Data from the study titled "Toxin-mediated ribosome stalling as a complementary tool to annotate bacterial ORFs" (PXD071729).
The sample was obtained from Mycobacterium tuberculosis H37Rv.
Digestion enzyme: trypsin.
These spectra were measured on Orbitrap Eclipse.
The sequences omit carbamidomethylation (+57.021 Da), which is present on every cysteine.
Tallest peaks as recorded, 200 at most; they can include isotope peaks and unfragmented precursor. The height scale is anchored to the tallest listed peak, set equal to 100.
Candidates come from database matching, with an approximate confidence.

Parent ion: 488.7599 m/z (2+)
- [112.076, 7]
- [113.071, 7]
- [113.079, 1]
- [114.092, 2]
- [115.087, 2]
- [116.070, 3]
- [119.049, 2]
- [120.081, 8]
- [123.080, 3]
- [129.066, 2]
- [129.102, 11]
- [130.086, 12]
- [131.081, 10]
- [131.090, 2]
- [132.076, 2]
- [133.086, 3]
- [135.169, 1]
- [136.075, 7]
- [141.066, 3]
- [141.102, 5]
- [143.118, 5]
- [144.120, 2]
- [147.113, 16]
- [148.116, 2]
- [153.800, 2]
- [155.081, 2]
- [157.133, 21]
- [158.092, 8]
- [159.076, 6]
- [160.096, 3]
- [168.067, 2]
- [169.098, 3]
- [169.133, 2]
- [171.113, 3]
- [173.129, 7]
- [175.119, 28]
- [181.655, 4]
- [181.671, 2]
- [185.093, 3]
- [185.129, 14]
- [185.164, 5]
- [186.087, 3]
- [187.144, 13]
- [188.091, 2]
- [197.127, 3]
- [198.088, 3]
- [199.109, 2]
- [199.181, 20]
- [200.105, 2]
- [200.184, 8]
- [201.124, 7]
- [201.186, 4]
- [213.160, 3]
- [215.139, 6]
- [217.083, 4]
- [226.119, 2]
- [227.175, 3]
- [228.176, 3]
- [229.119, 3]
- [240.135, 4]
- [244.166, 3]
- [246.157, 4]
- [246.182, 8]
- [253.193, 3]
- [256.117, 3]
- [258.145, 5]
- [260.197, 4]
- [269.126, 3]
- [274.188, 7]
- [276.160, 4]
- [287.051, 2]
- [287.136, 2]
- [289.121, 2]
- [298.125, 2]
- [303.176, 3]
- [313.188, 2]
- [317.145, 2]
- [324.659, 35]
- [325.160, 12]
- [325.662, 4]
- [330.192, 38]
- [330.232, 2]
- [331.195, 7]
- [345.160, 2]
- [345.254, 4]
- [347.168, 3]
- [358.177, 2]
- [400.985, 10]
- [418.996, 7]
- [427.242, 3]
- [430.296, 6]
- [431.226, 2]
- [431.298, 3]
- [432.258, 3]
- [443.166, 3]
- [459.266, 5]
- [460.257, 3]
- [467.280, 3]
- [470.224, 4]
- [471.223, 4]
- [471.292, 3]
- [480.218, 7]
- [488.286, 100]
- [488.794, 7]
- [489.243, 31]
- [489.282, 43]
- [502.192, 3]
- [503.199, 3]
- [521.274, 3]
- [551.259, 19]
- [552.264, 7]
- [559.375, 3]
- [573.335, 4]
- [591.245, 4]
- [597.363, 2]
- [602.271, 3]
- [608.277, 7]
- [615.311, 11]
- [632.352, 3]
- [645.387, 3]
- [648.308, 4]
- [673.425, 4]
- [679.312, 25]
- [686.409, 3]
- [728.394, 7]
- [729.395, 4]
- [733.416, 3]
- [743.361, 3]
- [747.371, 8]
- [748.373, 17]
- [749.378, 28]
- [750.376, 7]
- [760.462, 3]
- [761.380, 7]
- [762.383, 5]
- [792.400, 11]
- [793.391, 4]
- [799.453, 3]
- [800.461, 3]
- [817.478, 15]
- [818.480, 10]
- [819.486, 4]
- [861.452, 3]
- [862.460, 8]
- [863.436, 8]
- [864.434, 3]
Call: LAIAQAM[Oxidation]DK (prob. 99%)
Modified residues: oxidation on M7
Molecular formula: C41H73N11O14S
Theoretical neutral mass: 975.5059 Da
Bonds covered: 6 of 8
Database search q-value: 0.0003
Protein match: Phosphoribosylformylglycinamidine cyclo-ligase (purM, I6Y4V6)
Protein positions: 81-89
Observed mass: 975.505 Da
Order not shown by the fragments: A6-D8
Peak assignments: 129.10 y1-H2O, 130.09 y1-NH3, 131.09 y1-NH3 isotope, 147.11 y1, 148.12 y1 isotope, 157.13 a2, 185.13 b2, 480.22 y4, 591.25 y5-NH3, 608.28 y5, 615.31 y6-CH4SO, 679.31 y6, 792.40 y7, 863.44 y8, 864.43 y8 isotope